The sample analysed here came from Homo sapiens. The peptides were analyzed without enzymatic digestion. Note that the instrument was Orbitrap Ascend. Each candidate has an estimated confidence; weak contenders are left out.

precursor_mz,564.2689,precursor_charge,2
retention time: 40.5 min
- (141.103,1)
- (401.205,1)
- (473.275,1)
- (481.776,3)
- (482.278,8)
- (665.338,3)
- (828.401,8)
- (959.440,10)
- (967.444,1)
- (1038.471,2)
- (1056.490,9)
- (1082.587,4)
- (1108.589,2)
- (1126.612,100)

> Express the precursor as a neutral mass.
Evaluating 2 × (m/z − 1.00728) gives 1126.523 Da.

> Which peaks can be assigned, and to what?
{"y(6)": 665.34, "y(7) +Y": 828.40, "y(8) +M": 959.44, "y(9) +P": 1056.49, "b(9)": 1038.47, "a(2)": 141.10}

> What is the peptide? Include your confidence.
{"APMYYRGAQA": "almost certain"}

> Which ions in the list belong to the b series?
b9.